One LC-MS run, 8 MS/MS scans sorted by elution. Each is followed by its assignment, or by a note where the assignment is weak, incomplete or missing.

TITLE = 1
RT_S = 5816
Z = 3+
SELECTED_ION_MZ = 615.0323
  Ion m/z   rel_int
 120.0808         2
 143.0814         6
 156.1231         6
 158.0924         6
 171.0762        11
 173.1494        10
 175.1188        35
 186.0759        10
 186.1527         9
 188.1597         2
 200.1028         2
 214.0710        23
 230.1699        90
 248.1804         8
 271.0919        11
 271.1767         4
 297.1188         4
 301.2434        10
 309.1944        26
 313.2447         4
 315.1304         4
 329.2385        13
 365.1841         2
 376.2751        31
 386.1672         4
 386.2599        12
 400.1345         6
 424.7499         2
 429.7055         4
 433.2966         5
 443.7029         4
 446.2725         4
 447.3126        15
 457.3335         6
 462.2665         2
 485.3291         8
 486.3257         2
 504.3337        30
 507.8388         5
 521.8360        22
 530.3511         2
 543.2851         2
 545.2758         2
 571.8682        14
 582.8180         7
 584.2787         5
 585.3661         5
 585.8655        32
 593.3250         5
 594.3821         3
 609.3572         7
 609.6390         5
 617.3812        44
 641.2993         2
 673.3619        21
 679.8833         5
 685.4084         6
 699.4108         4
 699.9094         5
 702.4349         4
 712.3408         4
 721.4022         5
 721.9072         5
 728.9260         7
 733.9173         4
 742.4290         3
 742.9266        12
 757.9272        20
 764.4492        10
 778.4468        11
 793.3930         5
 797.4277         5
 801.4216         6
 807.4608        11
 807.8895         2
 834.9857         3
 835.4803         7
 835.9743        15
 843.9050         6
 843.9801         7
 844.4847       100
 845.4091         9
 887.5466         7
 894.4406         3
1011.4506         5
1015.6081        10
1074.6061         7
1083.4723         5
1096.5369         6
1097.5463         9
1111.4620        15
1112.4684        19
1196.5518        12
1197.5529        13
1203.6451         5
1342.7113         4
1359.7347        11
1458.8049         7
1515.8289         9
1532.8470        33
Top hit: [+229.1629]-VGVEAK[+229.1629]QP[+15.9949]NSAIR
Match confidence: 75%
Annotation: 175.1188 y1, 446.2725 y4, 673.3619 y6, 801.4216 y7, 679.8833 y10++, 757.9272 y12++, 329.2385 b1, 386.2599 b2, 485.3291 b3, 685.4084 b5, 521.8360 b6++, 585.8655 b7++, 699.4108 b9++, 742.9266 b10++, 778.4468 b11++, 834.9857 b12++, 158.0924 y1-NH3, 271.1767 y2-NH3, 543.2851 y5-NH3, 733.9173 b10-H2O++, 301.2434 a1, 457.3335 a3, 609.3572 parent-NH3+++, 297.1188 int. P[+15.9949]NS-H2O, 315.1304 int. P[+15.9949]NS, 386.1672 int. P[+15.9949]NSA, 230.1699 whole tag, 699.9094 b9++ isotope, 835.4803 b12++ isotope

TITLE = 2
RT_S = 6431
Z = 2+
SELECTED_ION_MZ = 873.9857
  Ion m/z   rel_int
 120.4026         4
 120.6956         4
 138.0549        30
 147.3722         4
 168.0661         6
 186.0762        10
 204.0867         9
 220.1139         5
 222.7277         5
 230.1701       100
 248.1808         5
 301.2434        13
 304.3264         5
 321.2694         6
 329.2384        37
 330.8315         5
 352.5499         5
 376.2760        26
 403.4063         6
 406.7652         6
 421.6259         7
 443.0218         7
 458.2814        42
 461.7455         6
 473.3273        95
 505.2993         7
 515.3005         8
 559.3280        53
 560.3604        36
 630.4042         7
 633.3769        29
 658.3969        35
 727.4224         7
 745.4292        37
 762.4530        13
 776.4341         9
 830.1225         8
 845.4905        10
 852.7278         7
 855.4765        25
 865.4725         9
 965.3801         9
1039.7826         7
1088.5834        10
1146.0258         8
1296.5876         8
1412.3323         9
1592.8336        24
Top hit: [+229.1629]-VETVSQPSESPK[+229.1629] with an M+1 precursor
Match confidence: 99%
Modifications: a TMT 6/10/11-plex tag on the N-terminus and a TMT 6/10/11-plex tag on K12 | Intensity explained: 65% | Backbone bonds with an ion: 9 of 11 | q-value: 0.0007 | From protein: Protein SCAF11 (SCAF11, Q99590) | Order not fixed by the main ion series: Q6-P7, S8-E9
Annotation: 376.2760 y1, 473.3273 y2, 560.3604 y3, 776.4341 y5, 1088.5834 y8, 329.2384 b1, 458.2814 b2, 559.3280 b3, 658.3969 b4, 745.4292 b5, 727.4224 b5-H2O, 855.4765 b6-H2O, 301.2434 a1, 630.4042 a4, 230.1701 whole tag

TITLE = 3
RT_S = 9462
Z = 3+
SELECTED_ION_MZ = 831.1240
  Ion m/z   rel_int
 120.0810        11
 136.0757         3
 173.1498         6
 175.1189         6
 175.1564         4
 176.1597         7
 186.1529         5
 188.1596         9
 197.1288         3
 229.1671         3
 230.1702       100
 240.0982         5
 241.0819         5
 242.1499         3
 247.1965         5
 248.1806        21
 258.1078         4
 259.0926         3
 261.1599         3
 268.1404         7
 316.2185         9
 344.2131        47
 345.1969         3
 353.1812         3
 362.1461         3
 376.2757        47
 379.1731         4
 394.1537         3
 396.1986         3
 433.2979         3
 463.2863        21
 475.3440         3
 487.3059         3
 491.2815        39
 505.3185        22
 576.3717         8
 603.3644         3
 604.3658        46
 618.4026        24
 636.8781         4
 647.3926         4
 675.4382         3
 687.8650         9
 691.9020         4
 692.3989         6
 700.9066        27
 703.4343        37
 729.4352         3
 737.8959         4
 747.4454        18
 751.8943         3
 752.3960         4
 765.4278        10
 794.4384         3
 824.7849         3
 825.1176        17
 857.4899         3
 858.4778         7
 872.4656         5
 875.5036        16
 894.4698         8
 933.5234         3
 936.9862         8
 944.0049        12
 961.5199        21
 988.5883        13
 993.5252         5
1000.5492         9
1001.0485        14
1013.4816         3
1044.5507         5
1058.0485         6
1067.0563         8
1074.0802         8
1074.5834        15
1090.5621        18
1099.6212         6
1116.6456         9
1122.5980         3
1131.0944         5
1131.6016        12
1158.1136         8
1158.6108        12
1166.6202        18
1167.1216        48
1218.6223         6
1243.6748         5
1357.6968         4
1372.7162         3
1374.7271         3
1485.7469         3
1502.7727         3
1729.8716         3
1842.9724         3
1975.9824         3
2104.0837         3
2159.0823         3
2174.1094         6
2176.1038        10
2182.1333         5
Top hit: [+229.1629]-NFLVEEEQRQLQELEK[+229.1629] with an M+1 precursor
Match confidence: 99%
Modifications: a TMT 6/10/11-plex tag on the N-terminus and a TMT 6/10/11-plex tag on K16 | Intensity explained: 73% | Backbone bonds with an ion: 14 of 15 | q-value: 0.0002 | From protein: E3 ubiquitin-protein ligase TRIM21 (TRIM21, P19474) | Order not fixed by the main ion series: none
Annotation: 376.2757 y1, 505.3185 y2, 618.4026 y3, 747.4454 y4, 875.5036 y5, 988.5883 y6, 1116.6456 y7, 636.8781 y8++, 700.9066 y9++, 765.4278 y10++, 894.4698 y12++, 944.0049 y13++, 1000.5492 y14++, 1074.0802 y15++, 344.2131 b1, 491.2815 b2, 604.3658 b3, 703.4343 b4, 961.5199 b6, 1090.5621 b7, 1218.6223 b8, 1374.7271 b9, 687.8650 b9++, 1502.7727 b10, 751.8943 b10++, 872.4656 b12++, 936.9862 b13++, 993.5252 b14++, 1058.0485 b15++, 487.3059 y2-H2O, 729.4352 y4-H2O, 857.4899 y5-H2O, 858.4778 y5-NH3, 1099.6212 y7-NH3, 691.9020 y9-H2O++, 692.3989 y9-NH3++, 1357.6968 b9-NH3, 1485.7469 b10-NH3, 316.2185 a1, 463.2863 a2, 576.3717 a3, 675.4382 a4, 933.5234 a6, 824.7849 parent-H2O+++, 825.1176 parent-NH3+++, 240.0982 int. EQ-H2O, 241.0819 int. EE-H2O, 242.1499 int. QL, 258.1078 int. EQ, 259.0926 int. EE, 261.1599 int. FL, 120.0810 imm. F, 230.1702 whole tag, 752.3960 b10++ isotope, 1001.0485 y14++ isotope, 1074.5834 y15++ isotope

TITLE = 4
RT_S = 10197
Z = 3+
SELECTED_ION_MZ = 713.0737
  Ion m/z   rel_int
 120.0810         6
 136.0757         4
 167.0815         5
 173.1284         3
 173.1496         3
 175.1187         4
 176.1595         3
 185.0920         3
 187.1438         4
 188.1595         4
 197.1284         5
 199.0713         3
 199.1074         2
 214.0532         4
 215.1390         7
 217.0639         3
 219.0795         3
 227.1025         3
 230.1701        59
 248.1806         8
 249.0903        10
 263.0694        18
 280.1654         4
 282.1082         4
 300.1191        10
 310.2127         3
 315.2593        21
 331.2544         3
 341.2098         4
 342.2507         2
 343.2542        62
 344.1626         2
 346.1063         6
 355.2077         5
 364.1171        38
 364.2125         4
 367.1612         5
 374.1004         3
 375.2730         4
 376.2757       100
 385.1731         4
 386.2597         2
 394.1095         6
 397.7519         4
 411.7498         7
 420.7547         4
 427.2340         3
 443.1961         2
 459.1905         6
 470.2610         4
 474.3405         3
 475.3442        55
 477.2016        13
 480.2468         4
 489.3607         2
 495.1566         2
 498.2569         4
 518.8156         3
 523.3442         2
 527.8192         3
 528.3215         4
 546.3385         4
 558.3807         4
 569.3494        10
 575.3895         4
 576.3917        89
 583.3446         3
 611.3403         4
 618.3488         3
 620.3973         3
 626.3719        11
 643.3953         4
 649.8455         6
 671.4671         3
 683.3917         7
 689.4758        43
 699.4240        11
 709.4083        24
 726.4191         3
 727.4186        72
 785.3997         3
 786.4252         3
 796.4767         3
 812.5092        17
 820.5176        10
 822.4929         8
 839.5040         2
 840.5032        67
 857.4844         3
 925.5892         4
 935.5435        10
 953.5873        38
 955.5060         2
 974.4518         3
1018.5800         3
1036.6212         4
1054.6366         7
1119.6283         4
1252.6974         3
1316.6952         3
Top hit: [+229.1629]-IPEGTILTM[+15.9949]DMLTVK[+229.1629] with an M+1 precursor
Match confidence: 99%
Modifications: a TMT 6/10/11-plex tag on the N-terminus, oxidation on M9 and a TMT 6/10/11-plex tag on K15 | Intensity explained: 80% | Backbone bonds with an ion: 13 of 14 | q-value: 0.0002 | From protein: N-acetylneuraminate-9-phosphate synthase (NANS, Q9NR45) | Order not fixed by the main ion series: P2-E3
Annotation: 376.2757 y1, 475.3442 y2, 576.3917 y3, 689.4758 y4, 820.5176 y5, 935.5435 y6, 343.2542 b1, 569.3494 b3, 626.3719 b4, 727.4186 b5, 840.5032 b6, 953.5873 b7, 1054.6366 b8, 1316.6952 b10, 558.3807 y3-H2O, 671.4671 y4-H2O, 1018.5800 y7-CH4SO, 1119.6283 y8-CH4SO, 709.4083 b5-H2O, 822.4929 b6-H2O, 1036.6212 b8-H2O, 1252.6974 b10-CH4SO, 315.2593 a1, 699.4240 a5, 812.5092 a6, 925.5892 a7, 187.1438 int. TI-CO, 197.1284 int. TI-H2O, 199.1074 int. PE-CO, 215.1390 int. TI, 227.1025 int. PE, 249.0903 int. TM[+15.9949], 263.0694 int. M[+15.9949]D, 346.1063 int. TM[+15.9949]D-H2O, 364.1171 int. TM[+15.9949]D, 385.1731 int. PEGT, 394.1095 int. M[+15.9949]DM, 477.2016 int. LTM[+15.9949]D, 495.1566 int. TM[+15.9949]DM, 498.2569 int. PEGTI, 611.3403 int. PEGTIL, 230.1701 whole tag

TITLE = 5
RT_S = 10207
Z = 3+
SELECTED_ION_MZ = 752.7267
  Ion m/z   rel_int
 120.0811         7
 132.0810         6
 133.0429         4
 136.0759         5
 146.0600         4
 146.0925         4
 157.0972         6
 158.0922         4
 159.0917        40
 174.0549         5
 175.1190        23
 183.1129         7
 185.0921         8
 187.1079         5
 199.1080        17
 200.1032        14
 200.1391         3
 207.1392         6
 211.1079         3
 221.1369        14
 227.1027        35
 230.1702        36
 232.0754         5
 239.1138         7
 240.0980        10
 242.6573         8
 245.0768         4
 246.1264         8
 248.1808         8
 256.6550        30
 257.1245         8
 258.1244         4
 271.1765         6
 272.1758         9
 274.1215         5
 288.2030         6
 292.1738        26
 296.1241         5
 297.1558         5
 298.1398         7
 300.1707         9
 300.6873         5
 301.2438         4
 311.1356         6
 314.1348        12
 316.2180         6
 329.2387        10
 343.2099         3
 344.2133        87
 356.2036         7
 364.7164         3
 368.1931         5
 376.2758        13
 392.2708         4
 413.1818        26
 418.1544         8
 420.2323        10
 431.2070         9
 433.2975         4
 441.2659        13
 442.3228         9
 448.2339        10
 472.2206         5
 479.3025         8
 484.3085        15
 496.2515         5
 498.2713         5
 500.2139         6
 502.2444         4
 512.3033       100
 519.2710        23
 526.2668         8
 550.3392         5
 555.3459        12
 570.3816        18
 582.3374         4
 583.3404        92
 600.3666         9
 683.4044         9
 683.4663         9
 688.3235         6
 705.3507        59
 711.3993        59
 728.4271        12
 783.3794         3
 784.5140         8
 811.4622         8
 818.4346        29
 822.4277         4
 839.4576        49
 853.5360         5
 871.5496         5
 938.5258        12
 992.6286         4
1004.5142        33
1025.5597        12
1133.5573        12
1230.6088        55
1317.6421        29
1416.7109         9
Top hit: [+229.1629]-NPAAQQVSPEWIWAC[+57.0215]IR with an M+1 precursor
Match confidence: 99%
Modifications: a TMT 6/10/11-plex tag on the N-terminus and carbamidomethylation on C15 | Intensity explained: 76% | Backbone bonds with an ion: 16 of 16 | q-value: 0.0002 | From protein: DNA ligase 3 (LIG3, P49916) | Order not fixed by the main ion series: none
Annotation: 175.1190 y1, 288.2030 y2, 448.2339 y3, 519.2710 y4, 705.3507 y5, 818.4346 y6, 1004.5142 y7, 1133.5573 y8, 1230.6088 y9, 1317.6421 y10, 1416.7109 y11, 344.2133 b1, 441.2659 b2, 512.3033 b3, 583.3404 b4, 711.3993 b5, 839.4576 b6, 938.5258 b7, 1025.5597 b8, 158.0922 y1-NH3, 271.1765 y2-NH3, 431.2070 y3-NH3, 502.2444 y4-NH3, 688.3235 y5-NH3, 822.4277 b6-NH3, 316.2180 a1, 484.3085 a3, 555.3459 a4, 683.4044 a5, 811.4622 a6, 157.0972 int. SP-CO, 185.0921 int. SP, 187.1079 int. VS, 199.1080 int. PE-CO, 200.1032 int. AQ, 227.1027 int. PE, 232.0754 int. AC[+57.0215], 246.1264 int. C[+57.0215]I-CO, 257.1245 int. QQ, 258.1244 int. WA, 272.1758 int. WI-CO, 274.1215 int. C[+57.0215]I, 296.1241 int. SPE-H2O, 300.1707 int. WI, 314.1348 int. SPE, 368.1931 int. PAAQ, 413.1818 int. PEW, 418.1544 int. WAC[+57.0215], 496.2515 int. PAAQQ, 500.2139 int. SPEW, 526.2668 int. PEWI, 783.3794 int. PEWIWA, 133.0429 imm. C(cam), 159.0917 imm. W, 230.1702 whole tag

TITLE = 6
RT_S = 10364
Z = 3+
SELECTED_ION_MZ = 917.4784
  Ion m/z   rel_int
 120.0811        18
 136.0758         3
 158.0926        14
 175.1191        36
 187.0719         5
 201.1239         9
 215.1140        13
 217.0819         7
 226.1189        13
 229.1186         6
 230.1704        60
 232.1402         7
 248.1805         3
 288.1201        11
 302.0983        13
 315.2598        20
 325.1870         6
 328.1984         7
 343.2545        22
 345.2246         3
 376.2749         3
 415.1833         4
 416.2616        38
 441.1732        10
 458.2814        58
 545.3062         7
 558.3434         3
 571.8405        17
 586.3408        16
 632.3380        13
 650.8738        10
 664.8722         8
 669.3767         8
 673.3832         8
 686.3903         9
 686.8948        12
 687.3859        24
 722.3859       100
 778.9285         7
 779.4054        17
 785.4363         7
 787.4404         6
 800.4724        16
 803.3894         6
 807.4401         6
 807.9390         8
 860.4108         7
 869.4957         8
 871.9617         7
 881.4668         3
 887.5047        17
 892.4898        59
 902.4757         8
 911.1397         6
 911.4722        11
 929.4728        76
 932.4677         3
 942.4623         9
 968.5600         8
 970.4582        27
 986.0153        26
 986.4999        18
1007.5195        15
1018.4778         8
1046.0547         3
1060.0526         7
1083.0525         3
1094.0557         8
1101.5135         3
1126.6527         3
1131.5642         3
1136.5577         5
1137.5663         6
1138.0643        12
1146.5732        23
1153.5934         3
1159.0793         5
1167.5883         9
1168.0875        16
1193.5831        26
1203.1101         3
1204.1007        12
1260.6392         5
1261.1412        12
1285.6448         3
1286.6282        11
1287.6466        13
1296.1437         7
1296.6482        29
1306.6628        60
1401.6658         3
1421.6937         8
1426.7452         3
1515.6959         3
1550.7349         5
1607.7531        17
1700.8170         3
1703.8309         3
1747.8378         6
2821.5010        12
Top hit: [+229.1629]-LDQTLSVRGEDIGEDLFSEALGR with an M+1 precursor
Match confidence: 99%
Modifications: a TMT 6/10/11-plex tag on the N-terminus | Intensity explained: 77% | Backbone bonds with an ion: 21 of 22 | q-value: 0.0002 | From protein: GH3 domain-containing protein (GHDC, Q8N2G8) | Order not fixed by the main ion series: V7-R8
Annotation: 175.1191 y1, 232.1402 y2, 345.2246 y3, 416.2616 y4, 545.3062 y5, 632.3380 y6, 779.4054 y7, 892.4898 y8, 1007.5195 y9, 1136.5577 y10, 1193.5831 y11, 1306.6628 y12, 1421.6937 y13, 1550.7349 y14, 1607.7531 y15, 1146.5732 y21++, 1204.1007 y22++, 343.2545 b1, 458.2814 b2, 586.3408 b3, 687.3859 b4, 800.4724 b5, 887.5047 b6, 571.8405 b8++, 664.8722 b10++, 722.3859 b11++, 778.9285 b12++, 807.4401 b13++, 871.9617 b14++, 929.4728 b15++, 986.0153 b16++, 1167.5883 b19++, 1203.1101 b20++, 158.0926 y1-NH3, 215.1140 y2-NH3, 328.1984 y3-NH3, 1137.5663 y21-H2O++, 1138.0643 y21-NH3++, 669.3767 b4-H2O, 869.4957 b6-H2O, 968.5600 b7-H2O, 1426.7452 b11-NH3, 1094.0557 b18-H2O++, 1159.0793 b19-NH3++, 315.2598 a1, 558.3434 a3, 911.1397 parent-H2O+++, 911.4722 parent-NH3+++, 187.0719 int. GE, 201.1239 int. LS, 217.0819 int. SE, 229.1186 int. DI, 288.1201 int. SEA, 302.0983 int. GED, 415.1833 int. GEDI, 120.0811 imm. F, 230.1704 whole tag, 807.9390 b13++ isotope, 1168.0875 b19++ isotope

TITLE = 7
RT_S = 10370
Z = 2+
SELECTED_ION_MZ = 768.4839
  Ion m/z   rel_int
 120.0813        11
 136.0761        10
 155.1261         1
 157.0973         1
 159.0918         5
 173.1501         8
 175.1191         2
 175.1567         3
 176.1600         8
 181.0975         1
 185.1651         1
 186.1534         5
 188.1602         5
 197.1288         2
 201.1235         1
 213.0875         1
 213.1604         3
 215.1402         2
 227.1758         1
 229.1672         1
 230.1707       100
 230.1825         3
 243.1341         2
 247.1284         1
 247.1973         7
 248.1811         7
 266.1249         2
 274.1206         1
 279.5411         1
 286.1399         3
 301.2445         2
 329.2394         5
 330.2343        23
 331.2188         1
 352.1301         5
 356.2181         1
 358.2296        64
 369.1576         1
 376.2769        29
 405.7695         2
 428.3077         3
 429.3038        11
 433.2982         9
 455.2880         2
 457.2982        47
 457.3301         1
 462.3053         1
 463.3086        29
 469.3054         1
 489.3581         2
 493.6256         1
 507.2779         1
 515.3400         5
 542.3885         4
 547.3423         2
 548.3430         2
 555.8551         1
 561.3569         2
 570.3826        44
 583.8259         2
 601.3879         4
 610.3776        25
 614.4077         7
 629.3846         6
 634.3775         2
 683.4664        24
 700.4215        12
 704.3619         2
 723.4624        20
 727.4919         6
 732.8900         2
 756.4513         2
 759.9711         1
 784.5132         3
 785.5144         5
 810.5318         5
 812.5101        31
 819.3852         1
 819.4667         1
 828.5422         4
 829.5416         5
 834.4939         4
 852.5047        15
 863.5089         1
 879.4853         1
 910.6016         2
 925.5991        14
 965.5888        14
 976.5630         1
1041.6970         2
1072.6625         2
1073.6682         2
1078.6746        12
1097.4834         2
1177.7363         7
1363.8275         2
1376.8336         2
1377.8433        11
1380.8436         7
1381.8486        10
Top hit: [+229.1629]-QVLLEIFSK[+229.1629] with an M+1 precursor
Match confidence: 99%
Modifications: a TMT 6/10/11-plex tag on the N-terminus and a TMT 6/10/11-plex tag on K9 | Intensity explained: 71% | Backbone bonds with an ion: 8 of 8 | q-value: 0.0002 | From protein: DNA-directed RNA polymerase III subunit RPC5 (POLR3E, Q9NVU0) | Order not fixed by the main ion series: none
Annotation: 376.2769 y1, 463.3086 y2, 610.3776 y3, 723.4624 y4, 852.5047 y5, 965.5888 y6, 1078.6746 y7, 1177.7363 y8, 358.2296 b1, 457.2982 b2, 570.3826 b3, 683.4664 b4, 812.5101 b5, 925.5991 b6, 1072.6625 b7, 834.4939 y5-H2O, 330.2343 a1, 429.3038 a2, 542.3885 a3, 784.5132 a5, 185.1651 int. VL-CO, 213.1604 int. VL, 215.1402 int. LE-CO, 227.1758 int. LL, 243.1341 int. LE, 356.2181 int. LLE, 455.2880 int. VLLE, 469.3054 int. LLEI, 120.0813 imm. F, 230.1707 whole tag, 785.5144 a5 isotope, 1073.6682 b7 isotope

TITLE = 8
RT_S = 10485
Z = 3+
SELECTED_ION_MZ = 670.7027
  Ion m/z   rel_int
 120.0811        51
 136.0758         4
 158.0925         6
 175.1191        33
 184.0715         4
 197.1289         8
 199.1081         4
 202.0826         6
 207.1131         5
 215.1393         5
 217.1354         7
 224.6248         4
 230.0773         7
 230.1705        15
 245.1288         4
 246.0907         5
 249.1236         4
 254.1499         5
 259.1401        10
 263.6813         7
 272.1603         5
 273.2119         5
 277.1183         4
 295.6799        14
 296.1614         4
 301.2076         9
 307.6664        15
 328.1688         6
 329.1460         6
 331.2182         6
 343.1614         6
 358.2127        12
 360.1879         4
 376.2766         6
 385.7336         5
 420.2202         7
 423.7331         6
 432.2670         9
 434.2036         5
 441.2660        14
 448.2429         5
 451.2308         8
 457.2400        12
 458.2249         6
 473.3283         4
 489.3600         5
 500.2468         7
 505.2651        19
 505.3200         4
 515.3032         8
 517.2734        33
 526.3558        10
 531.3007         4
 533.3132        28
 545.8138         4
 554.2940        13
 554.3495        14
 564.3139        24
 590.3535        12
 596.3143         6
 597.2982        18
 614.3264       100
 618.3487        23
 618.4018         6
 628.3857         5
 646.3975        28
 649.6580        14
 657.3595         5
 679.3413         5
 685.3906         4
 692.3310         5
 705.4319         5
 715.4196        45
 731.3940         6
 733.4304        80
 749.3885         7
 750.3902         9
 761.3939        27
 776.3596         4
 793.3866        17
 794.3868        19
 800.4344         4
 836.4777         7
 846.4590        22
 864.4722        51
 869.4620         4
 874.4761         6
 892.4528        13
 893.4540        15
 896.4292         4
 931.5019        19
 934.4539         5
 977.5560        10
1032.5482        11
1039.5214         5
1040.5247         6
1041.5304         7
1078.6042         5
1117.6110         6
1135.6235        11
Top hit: [+229.1629]-TTTLSMLTGLFPPTSGR with an M+1 precursor
Match confidence: 99%
Modifications: a TMT 6/10/11-plex tag on the N-terminus | Intensity explained: 65% | Backbone bonds with an ion: 14 of 16 | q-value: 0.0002 | From protein: Phospholipid-transporting ATPase ABCA3 (ABCA3, Q99758) | Order not fixed by the main ion series: T14-G16
Annotation: 175.1191 y1, 420.2202 y4, 517.2734 y5, 259.1401 y5++, 614.3264 y6, 307.6664 y6++, 761.3939 y7, 874.4761 y8, 931.5019 y9, 1032.5482 y10, 331.2182 b1, 432.2670 b2, 533.3132 b3, 646.3975 b4, 733.4304 b5, 864.4722 b6, 977.5560 b7, 1078.6042 b8, 1135.6235 b9, 158.0925 y1-NH3, 500.2468 y5-NH3, 596.3143 y6-H2O, 597.2982 y6-NH3, 564.3139 y11-H2O++, 515.3032 b3-H2O, 628.3857 b4-H2O, 715.4196 b5-H2O, 846.4590 b6-H2O, 1117.6110 b9-H2O, 505.3200 a3, 618.4018 a4, 705.4319 a5, 836.4777 a6, 197.1289 int. TL-H2O, 199.1081 int. PT, 215.1393 int. TL, 217.1354 int. FP-CO, 245.1288 int. FP, 254.1499 int. LTG-H2O, 272.1603 int. LTG, 296.1614 int. PPT, 343.1614 int. PTSG, 358.2127 int. LFP, 120.0811 imm. F, 230.1705 whole tag

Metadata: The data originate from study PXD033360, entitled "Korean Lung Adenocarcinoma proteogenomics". This one is from Homo sapiens. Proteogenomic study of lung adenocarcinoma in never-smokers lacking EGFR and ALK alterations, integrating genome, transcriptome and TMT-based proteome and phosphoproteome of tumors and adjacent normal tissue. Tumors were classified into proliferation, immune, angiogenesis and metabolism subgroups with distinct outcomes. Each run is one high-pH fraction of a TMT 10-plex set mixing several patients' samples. Experimental condition: material: lung tissue; clinical group: never-smoker lung adenocarcinoma without EGFR or ALK alteration; extract: tryptic peptides, high-pH reversed-phase fraction, global proteome; fraction: 7. Digest: trypsin. Setup: Q Exactive, HCD.